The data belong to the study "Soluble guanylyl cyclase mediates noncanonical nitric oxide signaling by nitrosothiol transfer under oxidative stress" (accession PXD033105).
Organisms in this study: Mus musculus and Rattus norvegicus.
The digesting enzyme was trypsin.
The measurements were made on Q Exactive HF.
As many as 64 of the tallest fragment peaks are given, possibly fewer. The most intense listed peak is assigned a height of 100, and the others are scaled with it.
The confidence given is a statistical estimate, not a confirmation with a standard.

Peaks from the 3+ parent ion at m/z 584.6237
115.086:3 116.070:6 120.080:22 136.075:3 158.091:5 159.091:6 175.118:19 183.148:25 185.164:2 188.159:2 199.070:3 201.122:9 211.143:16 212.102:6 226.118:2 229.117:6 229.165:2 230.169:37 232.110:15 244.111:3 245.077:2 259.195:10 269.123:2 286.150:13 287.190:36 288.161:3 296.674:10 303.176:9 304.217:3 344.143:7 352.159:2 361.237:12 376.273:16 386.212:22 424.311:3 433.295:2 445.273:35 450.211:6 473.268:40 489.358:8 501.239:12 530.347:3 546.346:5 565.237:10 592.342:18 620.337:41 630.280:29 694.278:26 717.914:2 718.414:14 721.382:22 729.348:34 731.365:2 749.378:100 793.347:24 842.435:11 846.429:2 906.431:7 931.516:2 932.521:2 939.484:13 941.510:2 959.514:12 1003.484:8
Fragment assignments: y1+ at 175.118, y2+ at 303.176, y3+ at 450.211, y4+ at 565.237, y5+ at 694.278, y6+ at 793.347, y7+ at 906.431, y8+ at 1003.484, b1+ at 287.190, b2+ at 473.268, b3+ at 620.337, b4+ at 749.378, b5+ at 846.429, b6+ at 959.514, y1-NH3+ at 158.091, y2-NH3+ at 286.150, y3-CH4SO+ at 386.212, y4-CH4SO+ at 501.239, y5-CH4SO+ at 630.280, y6-CH4SO+ at 729.348, y7-CH4SO+ at 842.435, y8-CH4SO+ at 939.484, b4-H2O+ at 731.365, b6-H2O+ at 941.510, a1+ at 259.195, a2+ at 445.273, a3+ at 592.342, a4+ at 721.382, a6+ at 931.516, int PL-CO at 183.148, int VE-CO at 201.122, int PL at 211.143, int VE at 229.117, int ED at 245.077, int VED at 344.143, immonium F at 120.080, immonium W at 159.091, whole tag at 230.169, a6+ isotope at 932.521
Top candidate: [TMT6plex]-GWFEPLVEDM[Oxidation]QR [99%]
Theoretical neutral mass: 1750.8551 Da; Explained intensity: 84%; Backbone bonds with an ion: 11 of 11; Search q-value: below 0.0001; Neutral mass: 1750.849 Da